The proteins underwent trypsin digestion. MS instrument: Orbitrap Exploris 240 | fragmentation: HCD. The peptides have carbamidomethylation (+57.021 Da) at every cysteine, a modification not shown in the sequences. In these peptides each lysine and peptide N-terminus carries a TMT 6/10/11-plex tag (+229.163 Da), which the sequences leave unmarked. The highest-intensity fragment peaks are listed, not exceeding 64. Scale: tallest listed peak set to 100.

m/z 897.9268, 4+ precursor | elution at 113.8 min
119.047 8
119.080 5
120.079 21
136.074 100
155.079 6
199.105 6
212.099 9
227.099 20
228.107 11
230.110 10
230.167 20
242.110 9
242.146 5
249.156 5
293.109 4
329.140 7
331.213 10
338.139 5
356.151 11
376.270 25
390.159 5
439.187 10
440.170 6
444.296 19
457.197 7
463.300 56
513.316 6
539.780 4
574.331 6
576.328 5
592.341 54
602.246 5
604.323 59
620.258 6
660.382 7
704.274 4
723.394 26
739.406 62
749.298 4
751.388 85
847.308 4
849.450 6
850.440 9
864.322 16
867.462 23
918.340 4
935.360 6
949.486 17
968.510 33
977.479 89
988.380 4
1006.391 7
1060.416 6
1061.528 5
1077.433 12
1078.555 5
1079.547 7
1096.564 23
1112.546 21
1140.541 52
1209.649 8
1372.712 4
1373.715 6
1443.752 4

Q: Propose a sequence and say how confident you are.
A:
1. TICFPEYPGSNTYEDAAAYIQTQFESK, 99%

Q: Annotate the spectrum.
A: 120.079: immonium F, 136.074: immonium Y, 155.079: int. PG, 199.105: int. PE-CO, 212.099: int. QT-H2O, 227.099: int. PE, 230.110: int. QT, 230.167: cleaved tag, 242.110: int. PGS, 242.146: int. IQ, 293.109: int. EY, 329.140: int. DAAA, 331.213: b1, 356.151: int. PGSN, 376.270: y1, 390.159: int. PEY, 444.296: b2, 457.197: int. PGSNT, 463.300: y2, 539.780: y7-H2O^2+, 574.331: y3-H2O, 576.328: a3, 592.341: y3, 604.323: b3, 620.258: int. PGSNTY, 723.394: a4, 739.406: y4, 751.388: b4, 849.450: y5-H2O, 850.440: y5-NH3, 867.462: y5, 949.486: a6, 968.510: y6, 977.479: b6, 1078.555: y7-H2O, 1079.547: y7-NH3, 1096.564: y7, 1112.546: a7, 1140.541: b7, 1209.649: y8, 1372.712: y9, 1373.715: y9 isotope, 1443.752: y10

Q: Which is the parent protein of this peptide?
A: Guanine nucleotide-binding protein G(o) subunit alpha (Gnao1, P18872), residues 285 to 311.

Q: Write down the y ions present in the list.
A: y1, y2, y3, y4, y5, y6, y7, y8, y9 and y10.